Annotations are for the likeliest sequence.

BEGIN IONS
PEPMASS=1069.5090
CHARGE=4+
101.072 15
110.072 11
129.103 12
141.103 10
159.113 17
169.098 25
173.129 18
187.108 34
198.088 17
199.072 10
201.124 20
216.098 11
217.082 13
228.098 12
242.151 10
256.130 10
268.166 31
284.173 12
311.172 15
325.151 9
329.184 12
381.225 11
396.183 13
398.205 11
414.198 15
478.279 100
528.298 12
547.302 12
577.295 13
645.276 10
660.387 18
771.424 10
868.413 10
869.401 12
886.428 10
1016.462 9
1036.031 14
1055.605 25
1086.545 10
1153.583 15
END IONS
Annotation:
mz,ion
284.173,y2
381.225,y3
478.279,y4
645.276,y5
886.428,y7
1153.583,y10
577.295,y10++
187.108,b2
129.103,y1-H2O
547.302,y5-H3PO4
660.387,y6-H3PO4
868.413,y7-H2O
869.401,y7-NH3
1055.605,y10-H3PO4
528.298,y10-H3PO4++
1036.031,y19-H3PO4++
169.098,b2-H2O
268.166,b3-H2O
1086.545,b12-H2O
159.113,a2
173.129,int. LS-CO
198.088,int. QS-H2O
199.072,int. SE-H2O
201.124,int. LS
216.098,int. QS
217.082,int. SE
242.151,int. LQ
311.172,int. SLQ-H2O
329.184,int. SLQ
101.072,Imm-Q
110.072,Imm-H
Hits:
* VSVSSAQSSALSLQSISESEEPTNSKEEETPAVQLS[Phospho]PPHK, probability 60%
* something unlisted, probability 40%

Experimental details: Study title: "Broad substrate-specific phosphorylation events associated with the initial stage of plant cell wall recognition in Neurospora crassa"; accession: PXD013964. The biological source of the sample is Neurospora crassa. Mycelia lysed, reduced, alkylated, trypsin digested, C18 desalted; 200 µg peptides enriched for phosphopeptides by Fe3+-NTA IMAC; label-free LC-MS/MS on Q Exactive (HF) for global and phospho-proteome. Conditions of this sample: strain: FGSC 2489; genotype: wild type; medium: Vogel's salts, pre-grown on 2% sucrose; treatment: D-galacturonic acid + L-rhamnose; dose: 1 mM each; time: 2 minute; extract: IMAC phosphopeptide enrichment. The digesting enzyme was trypsin.